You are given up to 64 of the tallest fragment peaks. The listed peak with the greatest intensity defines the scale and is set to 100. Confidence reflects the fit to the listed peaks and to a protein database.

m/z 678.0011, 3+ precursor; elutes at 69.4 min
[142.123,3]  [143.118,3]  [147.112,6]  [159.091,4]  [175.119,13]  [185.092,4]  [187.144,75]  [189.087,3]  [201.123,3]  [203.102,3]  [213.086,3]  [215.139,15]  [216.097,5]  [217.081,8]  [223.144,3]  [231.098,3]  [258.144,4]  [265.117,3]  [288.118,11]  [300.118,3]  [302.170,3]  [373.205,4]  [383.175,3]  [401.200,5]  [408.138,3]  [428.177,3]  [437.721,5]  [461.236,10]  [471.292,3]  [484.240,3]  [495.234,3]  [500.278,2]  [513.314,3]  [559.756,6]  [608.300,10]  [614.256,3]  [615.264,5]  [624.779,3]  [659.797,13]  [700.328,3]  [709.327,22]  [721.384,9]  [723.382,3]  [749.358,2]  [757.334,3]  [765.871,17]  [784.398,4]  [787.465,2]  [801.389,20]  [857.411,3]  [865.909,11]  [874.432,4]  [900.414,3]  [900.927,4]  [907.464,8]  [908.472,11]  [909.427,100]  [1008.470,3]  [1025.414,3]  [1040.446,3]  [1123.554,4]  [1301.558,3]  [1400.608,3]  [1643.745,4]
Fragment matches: 175.119 y1, 187.144 a2, 189.087 SE-28 internal, 201.123 IS internal, 215.139 b2, 217.081 SE internal, 288.118 SEA internal, 302.170 b3, 401.200 ISEA internal, 437.721 y7^2, 484.240 b5-18, 495.234 y8^2, 559.756 y9^2, 659.797 y11^2, 700.328 y12-18^2, 709.327 y12^2, 765.871 y13^2, 801.389 y14^2, 857.411 y7-17, 865.909 y15^2, 874.432 y7, 900.414 y16-18^2, 909.427 y16^2, 1301.558 y11-17
Interpretation: TISEAIVAEEDEEGRLDR, secure, 99%
Share of listed intensity explained: 68%
Protein: Zinc finger protein 830 (ZNF830, Q96NB3)
Residues: 286-303
Taxon: Homo sapiens
Precursor neutral mass: 2030.981 Da
Order not shown by the fragments: T1-I2, A8-E9, E12-D17
Probably mixed in: ETSQWLFGEQK [z=2] - 147.112 y1, 231.098 b2, 461.236 y4, 608.300 y5, 721.384 y6, 907.464 y7

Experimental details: In terms of species, the sample is from Homo sapiens. Experimental condition: strain: K562; treatment: none (nuclear proteome); extract: nuclear extract, FASP digest; method: label-free, SAX fractionation; fraction: SAX pH 3. The peptide ions were fragmented by HCD.